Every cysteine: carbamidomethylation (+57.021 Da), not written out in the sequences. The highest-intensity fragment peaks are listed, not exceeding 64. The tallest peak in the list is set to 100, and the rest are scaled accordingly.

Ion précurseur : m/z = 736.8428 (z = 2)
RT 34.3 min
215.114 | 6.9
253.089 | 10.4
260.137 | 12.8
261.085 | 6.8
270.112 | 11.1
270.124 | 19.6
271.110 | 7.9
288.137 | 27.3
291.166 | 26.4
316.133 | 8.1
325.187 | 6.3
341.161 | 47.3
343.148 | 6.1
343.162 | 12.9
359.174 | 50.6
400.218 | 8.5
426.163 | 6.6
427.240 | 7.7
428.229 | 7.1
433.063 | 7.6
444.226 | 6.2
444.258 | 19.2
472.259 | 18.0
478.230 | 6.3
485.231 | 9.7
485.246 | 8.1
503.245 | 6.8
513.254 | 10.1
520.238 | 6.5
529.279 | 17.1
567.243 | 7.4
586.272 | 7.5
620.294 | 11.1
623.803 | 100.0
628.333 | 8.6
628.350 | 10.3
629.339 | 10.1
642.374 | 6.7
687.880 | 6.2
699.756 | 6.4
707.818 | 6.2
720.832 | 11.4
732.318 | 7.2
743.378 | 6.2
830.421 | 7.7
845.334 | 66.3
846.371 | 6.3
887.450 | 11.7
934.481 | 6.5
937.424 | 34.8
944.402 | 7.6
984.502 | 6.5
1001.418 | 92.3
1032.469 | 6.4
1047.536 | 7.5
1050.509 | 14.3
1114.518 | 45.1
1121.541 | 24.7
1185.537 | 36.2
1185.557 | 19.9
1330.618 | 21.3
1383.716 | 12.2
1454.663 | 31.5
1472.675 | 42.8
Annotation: 260.14 a2, 270.12 b2-H2O, 288.14 b2, 291.17 y3, 341.16 b3-H2O, 359.17 b3, 472.26 b4, 503.25 y5-CH4SO, 529.28 b5, 567.24 y5, 628.35 b6, 743.38 b7, 845.33 y7, 937.42 y9-CH4SO, 944.40 y8, 1001.42 y9, 1050.51 y10-CH4SO, 1114.52 y10, 1185.54 y11, 1472.68 precursor
Top hit: WTALGVDYEM[+15.9949]SGK
Confidence: 0.99
Chemical formula: C65H97N15O22S | Mass error: +3.9 ppm | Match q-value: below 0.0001 | Neutral mass: 1471.671 Da | Stretches of unproven order: W1-T2, E9-M10, S11-K13

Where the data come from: Source species: Caulobacter vibrioides NA1000. Recorded for this sample: strain: NA1000; material: whole cells. Proteins were digested with trypsin. The instrument used was timsTOF Pro.